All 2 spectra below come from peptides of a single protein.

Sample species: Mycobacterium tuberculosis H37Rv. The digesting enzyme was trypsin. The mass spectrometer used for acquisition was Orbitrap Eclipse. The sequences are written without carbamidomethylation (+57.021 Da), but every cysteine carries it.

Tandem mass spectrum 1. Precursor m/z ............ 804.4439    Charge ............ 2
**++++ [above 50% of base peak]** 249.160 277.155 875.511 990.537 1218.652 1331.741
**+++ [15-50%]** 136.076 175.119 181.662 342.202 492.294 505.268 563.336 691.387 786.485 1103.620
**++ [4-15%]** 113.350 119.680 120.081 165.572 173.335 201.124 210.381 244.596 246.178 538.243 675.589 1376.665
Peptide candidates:
* YLLDLDALQAAFVR, very strong
Annotated peaks: 120.08: imm. F, 136.08: imm. Y, 175.12: y1, 249.16: a2, 277.16: b2, 342.20: internal LLD, 492.29: y4, 505.27: b4, 563.34: y5, 691.39: y6, 875.51: y8, 990.54: y9, 1103.62: y10, 1218.65: y11, 1331.74: y12

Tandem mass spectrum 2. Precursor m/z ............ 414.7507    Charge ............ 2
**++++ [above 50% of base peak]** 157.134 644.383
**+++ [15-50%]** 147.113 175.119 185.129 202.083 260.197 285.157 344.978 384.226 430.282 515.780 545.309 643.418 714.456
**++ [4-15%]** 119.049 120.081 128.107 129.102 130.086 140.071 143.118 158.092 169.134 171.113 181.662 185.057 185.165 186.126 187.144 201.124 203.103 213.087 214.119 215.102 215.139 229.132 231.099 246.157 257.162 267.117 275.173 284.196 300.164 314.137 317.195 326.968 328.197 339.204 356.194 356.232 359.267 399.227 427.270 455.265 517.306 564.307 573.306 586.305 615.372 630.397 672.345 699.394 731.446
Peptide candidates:
* AIVDIAAR, very strong
Annotated peaks: 157.13: a2, 158.09: y1-NH3, 175.12: y1, 185.13: b2, 229.13: y2-NH3, 246.16: y2, 284.20: b3, 300.16: y3-NH3, 317.20: y3, 399.23: b4, 430.28: y4, 545.31: y5, 644.38: y6

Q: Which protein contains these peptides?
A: cysteine-S-conjugate beta-lyase (Rv0075, O53620).

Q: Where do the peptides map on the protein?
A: YLLDLDALQAAFVR (147-160), AIVDIAAR (185-192).

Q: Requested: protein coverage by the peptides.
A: 22 out of 390 residues (6%).